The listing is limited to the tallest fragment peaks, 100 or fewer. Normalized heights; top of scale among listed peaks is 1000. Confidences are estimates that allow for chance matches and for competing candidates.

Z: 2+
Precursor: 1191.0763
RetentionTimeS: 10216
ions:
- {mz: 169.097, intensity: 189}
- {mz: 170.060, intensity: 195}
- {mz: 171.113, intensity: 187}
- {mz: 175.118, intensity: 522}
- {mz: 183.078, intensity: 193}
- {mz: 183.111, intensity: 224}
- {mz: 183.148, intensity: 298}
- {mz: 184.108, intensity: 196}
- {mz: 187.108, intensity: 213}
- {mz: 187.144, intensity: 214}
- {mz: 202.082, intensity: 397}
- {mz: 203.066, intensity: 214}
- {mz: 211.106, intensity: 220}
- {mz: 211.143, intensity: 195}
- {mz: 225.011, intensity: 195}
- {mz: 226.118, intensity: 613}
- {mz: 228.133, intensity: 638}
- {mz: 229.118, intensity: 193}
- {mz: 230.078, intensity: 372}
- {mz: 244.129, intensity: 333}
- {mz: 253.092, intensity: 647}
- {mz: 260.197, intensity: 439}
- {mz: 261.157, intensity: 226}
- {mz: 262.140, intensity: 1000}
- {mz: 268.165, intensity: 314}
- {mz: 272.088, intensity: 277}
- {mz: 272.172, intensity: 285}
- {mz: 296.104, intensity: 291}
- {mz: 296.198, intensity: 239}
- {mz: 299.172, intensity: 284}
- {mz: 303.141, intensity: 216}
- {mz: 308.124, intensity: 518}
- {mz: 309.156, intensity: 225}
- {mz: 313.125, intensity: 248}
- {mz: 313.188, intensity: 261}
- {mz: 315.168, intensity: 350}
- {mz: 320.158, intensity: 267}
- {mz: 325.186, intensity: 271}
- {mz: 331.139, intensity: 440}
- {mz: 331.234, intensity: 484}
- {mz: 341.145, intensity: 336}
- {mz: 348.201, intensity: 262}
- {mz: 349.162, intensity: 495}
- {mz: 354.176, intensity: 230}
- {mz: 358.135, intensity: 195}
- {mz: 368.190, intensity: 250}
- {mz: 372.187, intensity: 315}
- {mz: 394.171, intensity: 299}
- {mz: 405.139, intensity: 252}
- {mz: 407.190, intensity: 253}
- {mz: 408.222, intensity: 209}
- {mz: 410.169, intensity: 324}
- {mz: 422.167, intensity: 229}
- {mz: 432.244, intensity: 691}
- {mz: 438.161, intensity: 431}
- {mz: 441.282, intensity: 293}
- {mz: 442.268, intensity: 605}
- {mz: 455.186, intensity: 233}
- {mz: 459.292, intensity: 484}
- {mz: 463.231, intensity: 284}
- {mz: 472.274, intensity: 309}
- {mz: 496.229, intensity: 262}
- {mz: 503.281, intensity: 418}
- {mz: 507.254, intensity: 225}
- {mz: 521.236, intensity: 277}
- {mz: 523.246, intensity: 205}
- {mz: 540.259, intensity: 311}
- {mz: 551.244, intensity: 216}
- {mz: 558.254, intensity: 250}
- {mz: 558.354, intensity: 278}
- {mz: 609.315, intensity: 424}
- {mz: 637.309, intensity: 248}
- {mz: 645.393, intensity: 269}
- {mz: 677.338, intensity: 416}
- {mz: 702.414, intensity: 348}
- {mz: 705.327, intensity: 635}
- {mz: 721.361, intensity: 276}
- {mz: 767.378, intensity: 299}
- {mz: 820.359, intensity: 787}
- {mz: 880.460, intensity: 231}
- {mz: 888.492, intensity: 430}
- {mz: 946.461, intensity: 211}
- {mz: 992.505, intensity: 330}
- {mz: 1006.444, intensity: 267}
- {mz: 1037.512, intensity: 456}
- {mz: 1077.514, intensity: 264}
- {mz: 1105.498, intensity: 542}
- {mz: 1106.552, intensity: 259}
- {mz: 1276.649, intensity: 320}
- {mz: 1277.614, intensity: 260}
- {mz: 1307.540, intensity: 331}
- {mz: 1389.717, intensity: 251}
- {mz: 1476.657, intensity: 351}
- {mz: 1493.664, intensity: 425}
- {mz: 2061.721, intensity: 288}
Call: GADNPLHDWVSDSVWGSVQALK [0.99]
Modified residues: none | Formula: C106H157N29O34 | Calculated monoisotopic mass: 2380.1448 Da | Mass error: -2.8 ppm | Measured neutral mass: 2380.138 Da | Termini: one end was not made by the enzyme | Stretches of unproven order: G1-N4, L6-H7, S11-V14, L21-K22
Ions assigned: {"226.118": "int. GSV-H2O", "244.129": "int. GSV", "260.197": "y2", "299.172": "int. VQA", "313.188": "int. QAL", "315.168": "int. SVQ", "325.186": "int. NPL", "331.139": "int. WGS", "331.234": "y3", "348.201": "int. PLH", "358.135": "b4", "372.187": "int. GSVQ", "438.161": "b5-NH3", "441.282": "y4-H2O", "442.268": "y4-NH3", "455.186": "b5", "459.292": "y4", "463.231": "int. PLHD", "551.244": "b6-NH3", "558.354": "y5", "645.393": "y6", "677.338": "a7", "702.414": "y7", "705.327": "b7", "820.359": "b8", "888.492": "y8", "1006.444": "b9", "1077.514": "a10", "1105.498": "b10", "1276.649": "y12", "1493.664": "b14"}

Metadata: Material from Chlamydomonas reinhardtii was analysed. Sample conditions: strain: M32; genotype: wild type; material: isolated cilia. Digest: trypsin. For these measurements the instrument was Q Exactive HF and fragmentation was done by HCD.